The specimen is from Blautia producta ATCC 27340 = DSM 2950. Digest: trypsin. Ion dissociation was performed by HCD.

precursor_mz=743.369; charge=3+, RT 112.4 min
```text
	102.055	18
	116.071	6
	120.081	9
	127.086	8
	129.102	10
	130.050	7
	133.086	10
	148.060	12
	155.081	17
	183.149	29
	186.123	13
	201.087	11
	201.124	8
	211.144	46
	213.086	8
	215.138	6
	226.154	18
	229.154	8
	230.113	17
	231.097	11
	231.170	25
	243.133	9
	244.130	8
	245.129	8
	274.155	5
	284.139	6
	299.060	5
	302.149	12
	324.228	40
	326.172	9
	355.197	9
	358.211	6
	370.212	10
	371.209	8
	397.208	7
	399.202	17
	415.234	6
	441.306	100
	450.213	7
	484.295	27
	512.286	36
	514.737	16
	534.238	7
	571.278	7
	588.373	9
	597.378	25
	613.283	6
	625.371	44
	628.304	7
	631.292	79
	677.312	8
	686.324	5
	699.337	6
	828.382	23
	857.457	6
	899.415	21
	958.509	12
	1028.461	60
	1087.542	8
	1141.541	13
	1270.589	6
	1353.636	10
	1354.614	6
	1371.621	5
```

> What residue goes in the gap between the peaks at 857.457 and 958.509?
Taking the difference yields 101.052, in agreement with threonine (T), residue mass 101.048.

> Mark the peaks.
631.292: y5; 1028.461: b9; 324.228: LLP internal; 828.382: b7; 899.415: b8; 102.055: imm E; 514.737: b9^2; 1141.541: b10; 148.060: y1; 958.509: y8; 1353.636: b12-H2O; 355.197: PKE internal; 677.312: b12-H2O^2; 1087.542: y9; 450.213: b8^2; 571.278: b10^2; 130.050: y1-H2O; 534.238: y4; 628.304: b5; 1270.589: b11; 857.457: y7; 1354.614: b12-NH3; 699.337: b6; 613.283: y5-H2O; 686.324: b12^2; 1371.621: b12

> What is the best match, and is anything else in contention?
1) NRLEDAEAELETLLPKEEE | very high

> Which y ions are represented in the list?
y1, y4, y5, y7, y8 and y9.